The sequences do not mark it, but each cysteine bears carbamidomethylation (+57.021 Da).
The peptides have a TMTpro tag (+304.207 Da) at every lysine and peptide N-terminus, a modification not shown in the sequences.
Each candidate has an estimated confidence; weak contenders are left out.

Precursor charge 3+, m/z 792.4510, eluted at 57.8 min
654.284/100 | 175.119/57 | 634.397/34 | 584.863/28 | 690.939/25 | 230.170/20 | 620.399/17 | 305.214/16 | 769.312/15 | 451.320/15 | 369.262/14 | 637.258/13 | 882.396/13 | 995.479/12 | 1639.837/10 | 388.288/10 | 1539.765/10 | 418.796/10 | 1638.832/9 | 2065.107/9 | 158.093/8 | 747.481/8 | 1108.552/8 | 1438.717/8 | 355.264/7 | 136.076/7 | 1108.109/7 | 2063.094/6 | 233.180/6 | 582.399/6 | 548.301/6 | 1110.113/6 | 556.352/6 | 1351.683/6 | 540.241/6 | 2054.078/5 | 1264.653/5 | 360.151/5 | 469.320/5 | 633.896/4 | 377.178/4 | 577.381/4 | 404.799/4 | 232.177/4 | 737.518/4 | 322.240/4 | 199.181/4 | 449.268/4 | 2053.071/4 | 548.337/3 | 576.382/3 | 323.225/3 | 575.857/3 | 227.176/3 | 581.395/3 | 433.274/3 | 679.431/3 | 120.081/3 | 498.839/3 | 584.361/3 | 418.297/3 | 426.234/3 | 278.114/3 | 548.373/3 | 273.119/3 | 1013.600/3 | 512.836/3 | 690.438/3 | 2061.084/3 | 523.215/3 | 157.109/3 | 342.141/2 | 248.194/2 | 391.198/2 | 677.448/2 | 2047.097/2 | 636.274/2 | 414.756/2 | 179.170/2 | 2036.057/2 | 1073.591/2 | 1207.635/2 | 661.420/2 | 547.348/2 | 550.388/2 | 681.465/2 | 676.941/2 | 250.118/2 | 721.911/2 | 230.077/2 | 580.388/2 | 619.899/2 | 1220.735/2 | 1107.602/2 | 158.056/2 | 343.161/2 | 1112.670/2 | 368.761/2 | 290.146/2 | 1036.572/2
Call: KVTSSGVLLLDNYSDR
Probability correct: 99%
Alternative assignments: nothing close
Modifications: only the fixed ones | Precursor error: -1.7 ppm | Intensity explained: 66% | Backbone bonds with an ion: 15 of 15 | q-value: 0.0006 | Measured neutral mass: 2374.331 Da | Order not fixed by the main ion series: none
Annotated peaks:
y5+ 654.284
y1+ 175.119
b7++ 634.397
b6++ 584.863
b8++ 690.939
tag ion 305.214
y6+ 769.312
b1++ 369.262
y5-NH3+ 637.258
y7+ 882.396
y8+ 995.479
y15+ isotope 1639.837
y14+ 1539.765
b2++ 418.796
y15+ 1638.832
y1-NH3+ 158.093
b9++ 747.481
y13+ 1438.717
imm. Y 136.076
b5++ 556.352
y12+ 1351.683
y4+ 540.241
y11+ 1264.653
y3-NH3+ 360.151
b3++ 469.320
y3+ 377.178
b1+ 737.518
internal LL-CO 199.181
b6-H2O++ 575.857
internal LL 227.176
internal NY 278.114
y2-NH3+ 273.119
b4++ 512.836
y4-NH3+ 523.215
y1-H2O+ 157.109
y5-H2O+ 636.274
y10+ 1207.635
b5-H2O++ 547.348
internal NY-CO 250.118
internal DN 230.077
internal LDN 343.161
y2+ 290.146

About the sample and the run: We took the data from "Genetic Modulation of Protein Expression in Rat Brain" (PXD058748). The specimen is from Rattus norvegicus. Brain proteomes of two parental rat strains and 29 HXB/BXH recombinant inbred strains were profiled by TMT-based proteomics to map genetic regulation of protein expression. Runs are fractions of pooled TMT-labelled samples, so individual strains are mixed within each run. Experimental condition: material: whole brain. The sample was digested using trypsin. How were the spectra acquired? On Orbitrap Fusion, using HCD.